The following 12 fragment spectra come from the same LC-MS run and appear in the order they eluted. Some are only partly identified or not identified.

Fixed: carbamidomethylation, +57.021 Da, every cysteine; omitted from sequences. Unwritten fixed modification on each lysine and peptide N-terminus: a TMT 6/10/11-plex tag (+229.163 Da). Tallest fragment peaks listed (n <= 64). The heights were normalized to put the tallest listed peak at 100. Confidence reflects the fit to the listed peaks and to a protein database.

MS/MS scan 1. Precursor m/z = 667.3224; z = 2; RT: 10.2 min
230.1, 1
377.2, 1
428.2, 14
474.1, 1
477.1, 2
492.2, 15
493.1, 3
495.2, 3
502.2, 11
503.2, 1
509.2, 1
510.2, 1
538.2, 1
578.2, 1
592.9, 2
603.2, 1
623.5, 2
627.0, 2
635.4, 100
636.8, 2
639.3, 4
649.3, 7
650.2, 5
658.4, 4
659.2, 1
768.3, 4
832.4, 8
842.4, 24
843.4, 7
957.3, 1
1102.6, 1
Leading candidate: M(ox)DPQDQAQR 0.90
Precursor mass error: +0.6 ppm
Annotation:
b1: 377.2
b2: 492.2
b2 iso1: 493.1
y4: 502.2
y4 iso1: 503.2
parent-H2O++: 658.4
b5: 832.4
y7: 842.4
y7 iso1: 843.4

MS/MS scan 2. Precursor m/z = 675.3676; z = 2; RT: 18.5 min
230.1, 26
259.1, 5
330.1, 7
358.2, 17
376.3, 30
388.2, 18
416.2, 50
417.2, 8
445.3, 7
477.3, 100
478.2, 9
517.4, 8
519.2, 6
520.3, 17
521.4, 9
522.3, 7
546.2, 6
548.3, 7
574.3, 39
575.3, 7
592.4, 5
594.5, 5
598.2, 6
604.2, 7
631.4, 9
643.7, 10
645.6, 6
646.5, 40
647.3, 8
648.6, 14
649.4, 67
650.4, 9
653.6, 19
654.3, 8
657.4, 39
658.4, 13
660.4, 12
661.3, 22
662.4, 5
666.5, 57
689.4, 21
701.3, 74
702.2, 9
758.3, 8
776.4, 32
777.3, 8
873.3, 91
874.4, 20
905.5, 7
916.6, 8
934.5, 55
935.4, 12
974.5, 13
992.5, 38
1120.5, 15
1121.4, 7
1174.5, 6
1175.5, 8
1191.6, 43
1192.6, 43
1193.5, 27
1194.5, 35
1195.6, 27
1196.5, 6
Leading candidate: QSESPDTK 0.99
Precursor mass error: -2.5 ppm
Annotation:
a1: 330.1
b1: 358.2
y1: 376.3
b2: 445.3
y2: 477.3
y2 iso1: 478.2
a3: 546.2
b3: 574.3
y3: 592.4
b4: 661.3
b4 iso1: 662.4
parent-H2O++: 666.5
y4: 689.4
y5: 776.4
y5 iso1: 777.3
b6: 873.3
b6 iso1: 874.4
y6: 905.5
b7: 974.5
y7: 992.5

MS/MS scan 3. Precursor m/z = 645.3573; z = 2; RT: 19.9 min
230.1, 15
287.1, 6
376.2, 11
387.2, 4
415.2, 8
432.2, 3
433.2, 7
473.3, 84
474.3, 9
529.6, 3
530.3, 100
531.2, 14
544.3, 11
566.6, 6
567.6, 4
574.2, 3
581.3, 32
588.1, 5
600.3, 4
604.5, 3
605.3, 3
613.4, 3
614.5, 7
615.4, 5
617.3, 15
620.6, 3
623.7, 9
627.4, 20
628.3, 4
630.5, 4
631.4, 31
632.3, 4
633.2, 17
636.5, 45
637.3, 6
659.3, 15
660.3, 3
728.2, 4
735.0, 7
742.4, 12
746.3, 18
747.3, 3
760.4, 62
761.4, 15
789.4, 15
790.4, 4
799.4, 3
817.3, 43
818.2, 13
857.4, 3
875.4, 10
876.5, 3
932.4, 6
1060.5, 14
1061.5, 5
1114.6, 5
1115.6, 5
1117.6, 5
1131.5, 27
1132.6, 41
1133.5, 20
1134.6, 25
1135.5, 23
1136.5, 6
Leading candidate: GQDESAPK 0.99
Precursor mass error: -2.2 ppm
Annotation:
b1: 287.1
y1: 376.2
a2: 387.2
b2: 415.2
y2: 473.3
y2 iso1: 474.3
b3: 530.3
b3 iso1: 531.2
y3: 544.3
y4-H2O: 613.4
y4: 631.4
y4 iso1: 632.3
parent-H2O++: 636.5
b4: 659.3
b4 iso1: 660.3
b5-H2O: 728.2
y5-H2O: 742.4
b5: 746.3
b5 iso1: 747.3
y5: 760.4
y5 iso1: 761.4
a6: 789.4
b6-H2O: 799.4
b6: 817.3
b6 iso1: 818.2
y6-H2O: 857.4
y6: 875.4
y6 iso1: 876.5

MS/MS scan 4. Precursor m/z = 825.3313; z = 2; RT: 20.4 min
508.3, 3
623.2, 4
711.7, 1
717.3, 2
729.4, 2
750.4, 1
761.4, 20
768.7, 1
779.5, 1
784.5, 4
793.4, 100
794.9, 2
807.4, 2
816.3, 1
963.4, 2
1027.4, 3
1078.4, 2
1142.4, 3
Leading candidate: YDCPM(ox)DNSSCR 0.60
Annotation:
b2: 508.3
y5: 623.2
b6: 1027.4
y9: 1142.4

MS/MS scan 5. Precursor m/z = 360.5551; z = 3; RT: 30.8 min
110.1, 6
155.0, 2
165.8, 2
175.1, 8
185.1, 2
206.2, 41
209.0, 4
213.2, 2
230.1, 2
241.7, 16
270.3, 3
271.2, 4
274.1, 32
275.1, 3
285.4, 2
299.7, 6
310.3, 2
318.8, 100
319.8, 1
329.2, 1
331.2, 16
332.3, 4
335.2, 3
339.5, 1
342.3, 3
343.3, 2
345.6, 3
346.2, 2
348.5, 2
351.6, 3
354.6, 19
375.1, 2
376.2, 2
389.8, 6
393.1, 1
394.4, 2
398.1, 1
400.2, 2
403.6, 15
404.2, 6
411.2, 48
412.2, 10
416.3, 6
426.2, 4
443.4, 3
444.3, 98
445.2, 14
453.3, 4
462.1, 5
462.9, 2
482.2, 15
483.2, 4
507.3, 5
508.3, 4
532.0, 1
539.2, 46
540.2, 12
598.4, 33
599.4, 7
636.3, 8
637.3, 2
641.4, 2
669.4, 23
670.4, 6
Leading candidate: TLPGAHVR 0.99
Precursor mass error: -1.4 ppm
Annotation:
imm H: 110.1
y1: 175.1
y3++: 206.2
y4++: 241.7
y5++: 270.3
y2: 274.1
b4++: 299.7
y6++: 318.8
b1: 331.2
b5++: 335.2
parent-H2O+++: 354.6
y7++: 375.1
b6++: 403.6
y3: 411.2
y3 iso1: 412.2
a2: 416.3
b2-H2O: 426.2
b2: 444.3
b2 iso1: 445.2
b7++: 453.3
y4: 482.2
y4 iso1: 483.2
y5: 539.2
y5 iso1: 540.2
b4: 598.4
b4 iso1: 599.4
y6: 636.3
y6 iso1: 637.3
b5: 669.4
b5 iso1: 670.4

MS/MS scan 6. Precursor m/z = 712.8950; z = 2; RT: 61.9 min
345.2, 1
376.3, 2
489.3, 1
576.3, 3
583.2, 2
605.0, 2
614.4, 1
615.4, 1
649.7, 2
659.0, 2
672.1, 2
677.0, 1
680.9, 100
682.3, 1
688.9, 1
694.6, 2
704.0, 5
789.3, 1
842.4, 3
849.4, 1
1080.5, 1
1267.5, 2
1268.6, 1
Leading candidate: DGSM(ox)NVSLK 0.90
Precursor mass error: +0.6 ppm
Annotation:
b1: 345.2
y1: 376.3
y3: 576.3
parent-H2O++: 704.0
b6: 849.4

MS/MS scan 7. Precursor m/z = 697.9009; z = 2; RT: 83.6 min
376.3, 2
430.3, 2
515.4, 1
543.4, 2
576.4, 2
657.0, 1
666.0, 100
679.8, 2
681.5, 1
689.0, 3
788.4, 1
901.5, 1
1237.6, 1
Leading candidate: AEIM(ox)ESIK 0.90
Precursor mass error: -1.4 ppm
Annotation:
y1: 376.3
b2: 430.3
a3: 515.4
b3: 543.4
y3: 576.4
parent-H2O++: 689.0

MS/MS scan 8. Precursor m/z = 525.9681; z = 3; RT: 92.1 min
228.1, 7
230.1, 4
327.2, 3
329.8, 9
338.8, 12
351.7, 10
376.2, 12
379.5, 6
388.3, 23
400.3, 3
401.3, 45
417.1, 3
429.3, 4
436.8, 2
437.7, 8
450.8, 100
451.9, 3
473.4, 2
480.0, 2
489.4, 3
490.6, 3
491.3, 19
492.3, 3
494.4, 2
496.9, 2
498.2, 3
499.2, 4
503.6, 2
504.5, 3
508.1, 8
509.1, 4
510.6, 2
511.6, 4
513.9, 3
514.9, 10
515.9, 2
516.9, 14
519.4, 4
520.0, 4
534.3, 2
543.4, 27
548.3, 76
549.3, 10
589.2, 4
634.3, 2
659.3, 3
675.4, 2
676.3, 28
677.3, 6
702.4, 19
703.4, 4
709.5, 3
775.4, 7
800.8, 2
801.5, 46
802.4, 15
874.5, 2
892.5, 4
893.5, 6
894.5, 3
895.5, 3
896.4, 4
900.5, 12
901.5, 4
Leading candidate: NNMIVVQGDK 0.99
Precursor mass error: -2.0 ppm
Annotation:
y4++: 338.8
b4++: 351.7
y1: 376.2
y5++: 388.3
b5++: 401.3
y6++: 437.7
b6++: 450.8
y2: 491.3
y2 iso1: 492.3
y7++: 494.4
b7++: 514.9
b8++: 543.4
y3: 548.3
y3 iso1: 549.3
y4-NH3: 659.3
y4: 676.3
y4 iso1: 677.3
b4: 702.4
b4 iso1: 703.4
y5: 775.4
b5: 801.5
b5 iso1: 802.4
y6: 874.5
b6: 900.5
b6 iso1: 901.5

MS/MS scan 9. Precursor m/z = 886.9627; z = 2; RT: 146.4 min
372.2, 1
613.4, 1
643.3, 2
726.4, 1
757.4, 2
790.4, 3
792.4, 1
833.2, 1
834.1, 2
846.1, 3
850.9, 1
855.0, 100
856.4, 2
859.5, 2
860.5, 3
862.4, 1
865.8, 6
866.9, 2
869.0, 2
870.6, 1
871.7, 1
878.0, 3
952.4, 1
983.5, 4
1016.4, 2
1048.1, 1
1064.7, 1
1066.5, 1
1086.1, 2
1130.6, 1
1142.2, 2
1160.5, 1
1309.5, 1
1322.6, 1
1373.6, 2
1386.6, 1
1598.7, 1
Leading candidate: GIGWM(ox)PEGSPEVLR 0.90
Precursor mass error: -1.2 ppm
Annotation:
y7: 757.4
b5: 790.4
parent-H2O++: 878.0
y9: 983.5
b7: 1016.4
b9: 1160.5
b11: 1386.6

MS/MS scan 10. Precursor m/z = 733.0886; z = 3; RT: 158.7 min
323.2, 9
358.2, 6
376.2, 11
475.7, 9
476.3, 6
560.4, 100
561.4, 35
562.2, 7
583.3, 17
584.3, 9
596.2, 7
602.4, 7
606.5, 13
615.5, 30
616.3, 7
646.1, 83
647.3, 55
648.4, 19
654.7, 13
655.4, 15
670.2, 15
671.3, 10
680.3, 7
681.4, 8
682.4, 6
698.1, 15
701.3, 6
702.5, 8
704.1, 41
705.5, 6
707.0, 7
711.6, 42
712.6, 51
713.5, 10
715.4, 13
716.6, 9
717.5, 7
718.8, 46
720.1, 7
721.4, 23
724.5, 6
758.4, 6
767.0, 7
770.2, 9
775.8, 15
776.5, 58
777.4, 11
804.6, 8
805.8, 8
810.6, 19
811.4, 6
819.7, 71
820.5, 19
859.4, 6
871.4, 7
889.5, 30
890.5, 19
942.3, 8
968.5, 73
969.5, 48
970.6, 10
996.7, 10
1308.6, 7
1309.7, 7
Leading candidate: QPLLESAPGSVLESPSK 0.99
Precursor mass error: +1.5 ppm
Annotation:
b1: 358.2
y1: 376.2
y3: 560.4
y3 iso1: 561.4
y10-H2O++: 606.5
y10++: 615.5
b11-H2O++: 646.1
b11++: 655.4
b4: 681.4
b12-H2O++: 702.5
b12++: 711.6
y5-H2O: 758.4
b13-H2O++: 767.0
b13++: 775.8
y5: 776.5
y5 iso1: 777.4
b5 or b14-H2O++: 810.6
b14++: 819.7
y6: 889.5
y6 iso1: 890.5
b7: 968.5
b7 iso1: 969.5
b11: 1308.6

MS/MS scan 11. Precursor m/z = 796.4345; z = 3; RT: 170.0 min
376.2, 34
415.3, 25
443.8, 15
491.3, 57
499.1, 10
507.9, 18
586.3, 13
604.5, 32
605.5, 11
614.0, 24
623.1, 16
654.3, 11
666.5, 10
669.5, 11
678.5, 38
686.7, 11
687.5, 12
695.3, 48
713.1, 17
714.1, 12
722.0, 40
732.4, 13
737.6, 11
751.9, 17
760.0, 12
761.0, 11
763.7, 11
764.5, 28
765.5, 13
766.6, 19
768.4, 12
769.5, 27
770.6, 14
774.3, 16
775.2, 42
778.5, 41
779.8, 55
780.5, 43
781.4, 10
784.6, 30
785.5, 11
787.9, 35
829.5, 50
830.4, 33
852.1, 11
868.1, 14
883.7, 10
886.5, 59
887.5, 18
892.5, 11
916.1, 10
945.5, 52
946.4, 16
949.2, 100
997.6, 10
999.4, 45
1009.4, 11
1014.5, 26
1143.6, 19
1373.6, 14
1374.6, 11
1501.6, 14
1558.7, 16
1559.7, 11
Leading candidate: IVGSPFDPTTEQGPQIDK 0.99
Precursor mass error: +1.3 ppm
Annotation:
y1: 376.2
y5++: 415.3
y6++: 443.8
y2: 491.3
y7++: 507.9
b4: 586.3
y3: 604.5
y3 iso1: 605.5
b10-H2O++ or y9-H2O++: 614.0
y9++ or b10++: 623.1
b11-H2O++: 678.5
b11++: 687.5
y11++: 722.0
y4: 732.4
b13++ or y12++: 779.8
y5: 829.5
y6: 886.5
y6 iso1: 887.5
b15++ or y14-H2O++: 892.5
b7: 945.5
b7 iso1: 946.4
b16++: 949.2
b17-H2O++ or y7-NH3: 997.6
y8 or b9: 1143.6
b11: 1373.6
b11 iso1: 1374.6
b12: 1501.6
b13: 1558.7
b13 iso1: 1559.7

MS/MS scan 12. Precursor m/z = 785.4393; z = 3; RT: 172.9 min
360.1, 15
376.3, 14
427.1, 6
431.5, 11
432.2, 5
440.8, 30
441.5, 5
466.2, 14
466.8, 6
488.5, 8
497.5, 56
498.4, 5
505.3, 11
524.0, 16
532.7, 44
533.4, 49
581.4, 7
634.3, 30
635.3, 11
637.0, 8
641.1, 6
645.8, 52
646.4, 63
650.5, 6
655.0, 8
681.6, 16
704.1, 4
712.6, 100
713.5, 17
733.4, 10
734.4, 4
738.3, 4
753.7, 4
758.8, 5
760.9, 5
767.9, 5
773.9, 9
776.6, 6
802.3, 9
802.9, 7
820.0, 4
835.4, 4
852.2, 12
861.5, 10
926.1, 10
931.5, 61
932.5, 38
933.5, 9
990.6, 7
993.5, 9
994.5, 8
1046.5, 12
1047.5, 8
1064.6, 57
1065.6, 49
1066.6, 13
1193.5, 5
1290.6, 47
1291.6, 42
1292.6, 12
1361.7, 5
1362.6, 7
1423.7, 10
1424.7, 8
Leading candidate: IGLHTELAPFDPTVEEK 0.99
Precursor mass error: +1.1 ppm
Annotation:
y1: 376.3
b6++: 440.8
y6++: 466.2
b7++: 497.5
y2: 505.3
b8-H2O++ or y7++: 524.0
b8++: 532.7
b9++: 581.4
y3: 634.3
y3 iso1: 635.3
y9++: 645.8
b4: 650.5
b10++: 655.0
y10++: 681.6
b11++: 712.6
y4: 733.4
y4 iso1: 734.4
y11++: 738.3
b12++: 760.9
y12++ or b13-H2O++: 802.3
b14++: 861.5
y6: 931.5
y6 iso1: 932.5
b7: 993.5
y7: 1046.5
y7 iso1: 1047.5
b8: 1064.6
b8 iso1: 1065.6
y8: 1193.5
y9: 1290.6
y9 iso1: 1291.6
y10: 1361.7
b11: 1423.7
b11 iso1: 1424.7

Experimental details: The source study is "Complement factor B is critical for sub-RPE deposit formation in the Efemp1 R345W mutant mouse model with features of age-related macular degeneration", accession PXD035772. Derived from Mus musculus. Digestion of the proteins employed trypsin. Fragmentation by CID; spectra measured on Orbitrap Fusion Lumos. The fragment scans are low resolution (about ±0.5 m/z).